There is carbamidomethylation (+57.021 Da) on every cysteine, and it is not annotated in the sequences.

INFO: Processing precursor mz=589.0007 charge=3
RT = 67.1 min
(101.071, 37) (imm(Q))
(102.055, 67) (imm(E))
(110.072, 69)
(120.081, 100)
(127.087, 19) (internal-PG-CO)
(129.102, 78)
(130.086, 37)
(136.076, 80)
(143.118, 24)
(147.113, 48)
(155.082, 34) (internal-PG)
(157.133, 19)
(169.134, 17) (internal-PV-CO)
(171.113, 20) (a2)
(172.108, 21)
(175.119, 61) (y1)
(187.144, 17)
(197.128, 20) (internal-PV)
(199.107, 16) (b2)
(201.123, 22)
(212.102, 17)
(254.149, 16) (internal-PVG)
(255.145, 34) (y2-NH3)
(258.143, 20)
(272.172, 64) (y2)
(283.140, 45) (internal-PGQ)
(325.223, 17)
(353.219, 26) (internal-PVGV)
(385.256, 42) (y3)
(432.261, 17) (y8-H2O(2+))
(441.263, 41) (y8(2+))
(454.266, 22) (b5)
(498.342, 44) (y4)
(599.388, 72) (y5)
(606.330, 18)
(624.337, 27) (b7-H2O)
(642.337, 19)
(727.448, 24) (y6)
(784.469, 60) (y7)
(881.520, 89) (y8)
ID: TPVGVSTLEPGQTLLPR
Estimated probability: 99%
Monoisotopic mass: 1763.9781 Da | Error: +1.2 ppm | Explained intensity: 60% | Backbone bonds with an ion: 10 of 16 | Source protein: FERM, ARHGEF and pleckstrin domain-containing protein 2 (FARP2, O94887) | Location: 22-38 | Taxon: Homo sapiens

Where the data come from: The sample was sourced from Homo sapiens. Sample details: material: colon tissue; method: LC-MS/MS, Q Exactive HF. Frag. method: HCD.